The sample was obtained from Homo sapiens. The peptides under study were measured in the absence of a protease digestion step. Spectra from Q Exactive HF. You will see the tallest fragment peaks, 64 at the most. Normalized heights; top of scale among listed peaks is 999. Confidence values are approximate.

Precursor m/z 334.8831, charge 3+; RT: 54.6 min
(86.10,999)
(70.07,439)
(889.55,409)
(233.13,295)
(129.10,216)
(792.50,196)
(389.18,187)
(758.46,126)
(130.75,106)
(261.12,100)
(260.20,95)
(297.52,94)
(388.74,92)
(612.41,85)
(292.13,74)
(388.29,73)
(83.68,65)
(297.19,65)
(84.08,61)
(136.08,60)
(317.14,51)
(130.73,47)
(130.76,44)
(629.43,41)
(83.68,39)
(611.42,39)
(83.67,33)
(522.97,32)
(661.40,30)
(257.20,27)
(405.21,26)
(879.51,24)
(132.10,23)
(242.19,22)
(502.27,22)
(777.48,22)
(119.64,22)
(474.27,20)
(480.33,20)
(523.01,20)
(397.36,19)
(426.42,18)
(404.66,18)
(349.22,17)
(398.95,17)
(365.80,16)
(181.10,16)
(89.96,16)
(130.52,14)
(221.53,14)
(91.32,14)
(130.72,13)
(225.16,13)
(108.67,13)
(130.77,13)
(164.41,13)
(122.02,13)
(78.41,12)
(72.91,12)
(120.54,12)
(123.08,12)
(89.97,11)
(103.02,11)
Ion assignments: [(132.10, "y1"), (260.20, "y2"), (388.29, "y3"), (629.43, "y5"), (792.50, "y6"), (889.55, "y7"), (297.19, "y7+++"), (502.27, "b4"), (242.19, "y2-H2O"), (612.41, "y5-NH3"), (474.27, "a4"), (233.13, "int PY-CO"), (257.20, "int KK"), (261.12, "int PY"), (292.13, "int YQ"), (389.18, "int PYQ"), (405.21, "int YQI"), (758.46, "int PYQIKK"), (70.07, "imm. P"), (84.08, "imm. K-NH3"), (86.10, "imm. L/I"), (136.08, "imm. Y")]
Match: LPYQIKKI, near certain
Calculated monoisotopic mass: 1001.6274 Da
Error: +0.1 ppm
Share of listed intensity explained: 72%
Cleavages seen: 7 of 7
Source protein: E3 ubiquitin-protein ligase UBR4 (UBR4, Q5T4S7)